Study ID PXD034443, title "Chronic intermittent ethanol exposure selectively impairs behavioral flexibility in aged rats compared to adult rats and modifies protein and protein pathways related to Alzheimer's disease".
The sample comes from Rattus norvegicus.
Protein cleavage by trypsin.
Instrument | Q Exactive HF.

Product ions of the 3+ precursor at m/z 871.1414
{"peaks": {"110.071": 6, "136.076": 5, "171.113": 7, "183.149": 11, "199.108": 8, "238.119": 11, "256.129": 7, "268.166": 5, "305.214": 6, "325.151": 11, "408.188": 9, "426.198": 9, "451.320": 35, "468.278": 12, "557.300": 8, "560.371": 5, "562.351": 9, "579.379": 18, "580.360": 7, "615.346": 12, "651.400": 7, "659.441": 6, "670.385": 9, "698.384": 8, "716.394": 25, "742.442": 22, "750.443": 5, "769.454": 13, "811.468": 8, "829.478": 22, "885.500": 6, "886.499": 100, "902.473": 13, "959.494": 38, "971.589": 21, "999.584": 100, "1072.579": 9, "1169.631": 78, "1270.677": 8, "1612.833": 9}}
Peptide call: [+304.2071]-YFTLGLPTGSTPLGC[+57.0215]YQK[+304.2071]
Conf.: 0.99
Lower-ranked matches: n/a
Mods: a TMTpro tag on the N-terminus, carbamidomethylation on C15 and a TMTpro tag on K18
Share of listed intensity explained: 84%
Order not fixed by the main ion series: P7-S10
Peak labels: 451.320 [y1], 579.379 [y2], 742.442 [y3], 902.473 [y4], 959.494 [y5], 1072.579 [y6], 1169.631 [y7], 1270.677 [y8], 1612.833 [y12], 468.278 [b1], 615.346 [b2], 716.394 [b3], 829.478 [b4], 886.499 [b5], 999.584 [b6], 562.351 [y2-NH3], 698.384 [b3-H2O], 811.468 [b4-H2O], 971.589 [a6], 171.113 [int(LG)], 199.108 [int(PT)], 238.119 [int(PTG-H2O)], 256.129 [int(PTG)], 268.166 [int(GLP)], 136.076 [Y immonium], 305.214 [tag ion]